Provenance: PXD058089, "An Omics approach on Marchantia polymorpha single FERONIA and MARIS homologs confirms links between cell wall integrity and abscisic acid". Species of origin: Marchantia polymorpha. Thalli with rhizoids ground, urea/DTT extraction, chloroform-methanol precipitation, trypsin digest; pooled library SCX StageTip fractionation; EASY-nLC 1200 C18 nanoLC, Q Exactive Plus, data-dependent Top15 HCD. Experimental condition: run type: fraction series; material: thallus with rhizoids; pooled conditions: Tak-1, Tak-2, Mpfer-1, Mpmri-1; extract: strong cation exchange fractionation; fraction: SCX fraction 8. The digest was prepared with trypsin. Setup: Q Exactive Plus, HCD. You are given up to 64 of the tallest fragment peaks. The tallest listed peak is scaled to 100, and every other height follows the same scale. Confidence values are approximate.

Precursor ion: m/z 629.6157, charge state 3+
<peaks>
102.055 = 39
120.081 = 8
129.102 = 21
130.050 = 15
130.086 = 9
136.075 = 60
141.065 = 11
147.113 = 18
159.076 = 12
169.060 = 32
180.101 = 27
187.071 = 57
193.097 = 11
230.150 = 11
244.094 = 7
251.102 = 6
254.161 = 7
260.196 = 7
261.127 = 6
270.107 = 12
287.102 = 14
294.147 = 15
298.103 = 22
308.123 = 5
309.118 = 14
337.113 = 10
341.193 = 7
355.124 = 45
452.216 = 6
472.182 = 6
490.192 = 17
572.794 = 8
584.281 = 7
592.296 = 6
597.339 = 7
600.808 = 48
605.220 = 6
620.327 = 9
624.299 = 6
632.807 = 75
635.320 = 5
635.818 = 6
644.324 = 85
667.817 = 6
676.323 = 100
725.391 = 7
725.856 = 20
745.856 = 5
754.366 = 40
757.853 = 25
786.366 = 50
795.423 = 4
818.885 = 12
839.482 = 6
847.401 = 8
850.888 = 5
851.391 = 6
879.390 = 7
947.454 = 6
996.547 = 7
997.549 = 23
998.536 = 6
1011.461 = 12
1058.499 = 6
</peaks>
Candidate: EGEGYSPRPGGSFNSAM[Oxidation]K, secure, 99%
PTMs: oxidation on M17
Molecular formula: C79H119N23O29S
Calculated monoisotopic mass: 1885.8265 Da
Share of listed intensity explained: 78%
Bonds covered: 11 of 17
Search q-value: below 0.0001
Species: Marchantia polymorpha
Precursor neutral mass: 1885.825 Da
Labelled peaks:
102.055  a1
120.081  imm F
129.102  y1-H2O
130.086  y1-NH3
136.075  imm Y
147.113  y1
159.076  a2
169.060  b2-H2O
187.071  b2
230.150  y2-CH4SO
244.094  GEG internal
251.102  YS internal
254.161  PR internal
294.147  y2
298.103  b3-H2O
308.123  GYS internal
341.193  SPR internal
355.124  b4-H2O
452.216  y4
584.281  y11^2
600.808  y12-CH4SO^2
605.220  b6-H2O
624.299  y12-NH3^2
632.807  y12^2
644.324  y13-CH4SO^2
676.323  y13^2
725.856  y14-CH4SO^2
754.366  y15-CH4SO^2
757.853  y14^2
786.366  y15^2
818.885  y16-CH4SO^2
847.401  y17-CH4SO^2
850.888  y16^2
851.391  y16^2 iso1
879.390  y17^2
947.454  y10-CH4SO
1011.461  y10